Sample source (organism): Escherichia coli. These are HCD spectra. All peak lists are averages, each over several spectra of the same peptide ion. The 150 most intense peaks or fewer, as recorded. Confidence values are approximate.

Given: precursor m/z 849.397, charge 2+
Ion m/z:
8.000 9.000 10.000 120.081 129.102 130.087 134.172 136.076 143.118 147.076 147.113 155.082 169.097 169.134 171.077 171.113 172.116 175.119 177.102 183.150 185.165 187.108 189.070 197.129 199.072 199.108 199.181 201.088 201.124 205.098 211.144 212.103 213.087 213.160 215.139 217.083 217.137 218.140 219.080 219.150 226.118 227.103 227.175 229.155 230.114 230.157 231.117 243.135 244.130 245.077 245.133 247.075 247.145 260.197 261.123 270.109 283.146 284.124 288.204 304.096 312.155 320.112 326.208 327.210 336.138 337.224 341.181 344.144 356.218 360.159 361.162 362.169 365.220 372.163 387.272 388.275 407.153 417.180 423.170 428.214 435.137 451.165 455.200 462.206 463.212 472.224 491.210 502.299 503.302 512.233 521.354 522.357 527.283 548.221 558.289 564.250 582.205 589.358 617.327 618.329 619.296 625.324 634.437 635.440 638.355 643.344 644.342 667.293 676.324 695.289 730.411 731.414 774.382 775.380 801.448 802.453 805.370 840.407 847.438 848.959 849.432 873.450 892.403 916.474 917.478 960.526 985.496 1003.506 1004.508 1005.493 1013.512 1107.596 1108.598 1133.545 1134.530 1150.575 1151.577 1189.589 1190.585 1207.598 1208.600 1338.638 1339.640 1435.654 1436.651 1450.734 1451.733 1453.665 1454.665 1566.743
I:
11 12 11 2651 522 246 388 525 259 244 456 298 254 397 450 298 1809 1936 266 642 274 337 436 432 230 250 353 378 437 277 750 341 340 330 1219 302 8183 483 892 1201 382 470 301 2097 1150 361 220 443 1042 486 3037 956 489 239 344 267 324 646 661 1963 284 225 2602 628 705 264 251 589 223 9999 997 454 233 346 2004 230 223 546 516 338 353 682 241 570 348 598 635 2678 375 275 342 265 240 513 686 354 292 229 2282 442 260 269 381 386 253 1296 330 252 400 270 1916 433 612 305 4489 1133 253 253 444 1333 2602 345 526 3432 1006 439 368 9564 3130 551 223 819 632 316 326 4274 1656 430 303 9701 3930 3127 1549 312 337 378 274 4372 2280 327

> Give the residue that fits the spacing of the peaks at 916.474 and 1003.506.
The two peaks differ by 87.032; this matches serine (S), residue mass 87.032.

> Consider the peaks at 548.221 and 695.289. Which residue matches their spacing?
The observed gap, 147.068, agrees with the residue mass of phenylalanine (F), 147.068.

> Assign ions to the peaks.
mz,ion
175.119,y(1) +R
288.204,y(2) +I
387.272,y(3) +V
502.299,y(4) +D
617.327,y(5) +D
730.411,y(6) +I
801.448,y(7) +A
916.474,y(8) +D
1003.506,y(9) +S
1150.575,y(10) +F
1207.598,y(11) +G
1338.638,y(12) +M
1453.665,y(13) +D
1566.743,y(14) +L
245.133,b(2) +ML
360.159,b(3) +D
548.221,b(5) +MG
695.289,b(6) +F
985.496,y(9)-H2O
1133.545,y(10)-NH3
1189.589,y(11)-H2O
1435.654,y(13)-H2O
1436.651,y(13)-NH3
217.137,a(2)
667.293,a(6)
177.102,internal GF-CO
185.165,internal VI-CO
189.070,internal MG
205.098,internal GF
213.160,internal VI
219.080,internal DM-CO
247.075,internal DM
304.096,internal DMG
336.138,internal MGF
344.144,internal IDD
407.153,internal GFSD
417.180,internal LDMG
423.170,internal MGFS
451.165,internal DMGF
120.081,F immonium
218.140,a(2) iso1
361.162,b(3) iso1
362.169,b(3) iso2
388.275,y(3) iso1
503.302,y(4) iso1
618.329,y(5) iso1
731.414,y(6) iso1
802.453,y(7) iso1
917.478,y(8) iso1
1004.508,y(9) iso1
1134.530,y(10)-NH3 iso1
1151.577,y(10) iso1
1190.585,y(11)-H2O iso1
1208.600,y(11) iso1
1339.640,y(12) iso1
1454.665,y(13) iso1

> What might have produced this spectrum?
MLDMGFSDAIDDVIR (confidence 99%)